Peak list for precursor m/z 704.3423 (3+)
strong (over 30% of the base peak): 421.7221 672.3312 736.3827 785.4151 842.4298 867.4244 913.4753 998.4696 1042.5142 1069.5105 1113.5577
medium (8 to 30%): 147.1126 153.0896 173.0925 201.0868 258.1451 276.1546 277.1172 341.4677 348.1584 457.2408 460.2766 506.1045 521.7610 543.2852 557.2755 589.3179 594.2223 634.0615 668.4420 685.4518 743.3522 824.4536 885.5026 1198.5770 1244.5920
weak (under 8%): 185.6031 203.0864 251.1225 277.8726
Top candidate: RGLTDELGAEAMMFEALEK
Conf.: 99%
Also possible: none in contention
PTMs: none
Formula: C90H147N23O31S2
Calculated mass: 2110.0075 Da
Explained intensity: 84%
Bonds covered: 13 of 18
Residues whose order the peaks leave open: R1-D5, A16-L17
Matched peaks:
147.1126  y1 +K
276.1546  y2 +E
460.2766  y4 +AL
589.3179  y5 +E
736.3827  y6 +F
867.4244  y7 +M
998.4696  y8 +M
1069.5105  y9 +A
543.2852  b5
672.3312  b6 +E
785.4151  b7 +L
842.4298  b8 +G
421.7221  b8^2
913.4753  b9 +A
457.2408  b9^2
1042.5142  b10 +E
521.7610  b10^2
1113.5577  b11 +A
557.2755  b11^2
1244.5920  b12 +M
258.1451  y2-H2O
173.0925  AE-CO internal
201.0868  AE internal
203.0864  AM internal
277.1172  FE internal

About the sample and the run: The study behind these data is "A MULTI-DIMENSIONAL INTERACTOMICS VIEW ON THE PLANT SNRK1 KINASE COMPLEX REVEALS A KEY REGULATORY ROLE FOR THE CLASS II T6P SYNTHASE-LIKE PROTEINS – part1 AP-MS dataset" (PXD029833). Taxon: Arabidopsis thaliana. Proteolysis: trypsin.